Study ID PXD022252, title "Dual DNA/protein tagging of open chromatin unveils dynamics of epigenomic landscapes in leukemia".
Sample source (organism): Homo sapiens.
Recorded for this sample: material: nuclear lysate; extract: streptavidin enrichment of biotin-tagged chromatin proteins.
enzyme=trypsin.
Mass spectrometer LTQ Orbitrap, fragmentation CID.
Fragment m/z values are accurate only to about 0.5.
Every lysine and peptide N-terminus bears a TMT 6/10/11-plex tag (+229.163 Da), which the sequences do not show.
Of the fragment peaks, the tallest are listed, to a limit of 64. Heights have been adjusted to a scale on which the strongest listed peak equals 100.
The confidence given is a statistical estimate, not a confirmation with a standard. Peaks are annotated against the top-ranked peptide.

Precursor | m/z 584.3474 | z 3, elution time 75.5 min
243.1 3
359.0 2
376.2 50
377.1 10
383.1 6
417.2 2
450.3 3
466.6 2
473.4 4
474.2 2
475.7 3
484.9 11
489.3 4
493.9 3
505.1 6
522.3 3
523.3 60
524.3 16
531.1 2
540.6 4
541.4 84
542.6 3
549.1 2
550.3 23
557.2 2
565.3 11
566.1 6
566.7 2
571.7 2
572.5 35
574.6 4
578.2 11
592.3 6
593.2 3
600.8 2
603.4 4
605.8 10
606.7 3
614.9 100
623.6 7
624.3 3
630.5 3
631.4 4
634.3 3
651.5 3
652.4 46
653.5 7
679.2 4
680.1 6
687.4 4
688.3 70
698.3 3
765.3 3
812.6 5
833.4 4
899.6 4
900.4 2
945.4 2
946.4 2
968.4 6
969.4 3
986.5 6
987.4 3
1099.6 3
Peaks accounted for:
ion	m/z
y1 +K	376.2
y2 +F	523.3
y3 +E	652.4
b5	812.6
b6 +S	899.6
b7 +S	986.5
b8 +L	1099.6
b8 2+	550.3
b9 2+ +E	614.9
b10 2+ +F	688.3
b7-H2O 2+	484.9
b8-H2O 2+	541.4
b9-H2O 2+	605.8
p-H2O 3+	578.2
y1 isotope	377.1
y2 isotope	524.3
y3 isotope	653.5
b6 isotope	900.4
b7 isotope	987.4
Best hit: LLELNSSLEFK
ID confidence: very high
PTMs: only the fixed ones | Chemical formula: C75[13C]8H137N15[15N]2O23 | Calculated mass: 1750.0282 Da | Mass error: -4.5 ppm | Cleavages seen: 6 of 10 | Source protein: E3 ubiquitin-protein transferase RMND5B (RMND5B, Q96G75) | Taxon: Homo sapiens | Precursor neutral mass: 1750.020 Da